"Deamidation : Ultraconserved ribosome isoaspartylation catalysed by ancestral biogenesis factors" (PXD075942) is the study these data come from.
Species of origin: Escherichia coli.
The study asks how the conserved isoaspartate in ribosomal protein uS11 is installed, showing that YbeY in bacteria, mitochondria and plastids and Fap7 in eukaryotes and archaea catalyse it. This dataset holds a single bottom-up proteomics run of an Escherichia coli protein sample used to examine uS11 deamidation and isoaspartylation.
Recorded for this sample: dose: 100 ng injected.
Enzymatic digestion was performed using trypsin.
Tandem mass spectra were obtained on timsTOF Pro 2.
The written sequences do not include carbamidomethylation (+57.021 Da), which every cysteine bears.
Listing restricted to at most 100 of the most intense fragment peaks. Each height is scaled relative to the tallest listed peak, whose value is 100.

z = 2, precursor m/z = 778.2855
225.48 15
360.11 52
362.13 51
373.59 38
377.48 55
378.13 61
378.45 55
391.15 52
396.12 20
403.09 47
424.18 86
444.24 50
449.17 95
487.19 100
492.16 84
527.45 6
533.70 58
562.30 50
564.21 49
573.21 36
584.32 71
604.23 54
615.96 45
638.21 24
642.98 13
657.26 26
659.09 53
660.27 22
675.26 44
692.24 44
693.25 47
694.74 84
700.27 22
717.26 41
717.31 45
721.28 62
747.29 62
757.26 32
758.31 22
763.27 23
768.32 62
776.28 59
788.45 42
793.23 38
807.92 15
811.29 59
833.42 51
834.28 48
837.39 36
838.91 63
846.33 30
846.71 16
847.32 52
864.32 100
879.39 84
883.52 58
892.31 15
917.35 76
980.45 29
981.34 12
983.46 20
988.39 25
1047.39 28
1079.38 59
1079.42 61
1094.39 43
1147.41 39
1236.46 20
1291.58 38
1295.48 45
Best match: DDFANETADDAEAGD
P(correct): 75%
Ion assignments: {"391.15": "y4", "763.27": "y8", "864.32": "y9", "378.13": "b3", "449.17": "b4", "692.24": "b6", "1094.39": "b10", "776.28": "b7-NH3", "846.33": "b8-H2O", "847.32": "b8-NH3", "1147.41": "b11-H2O"}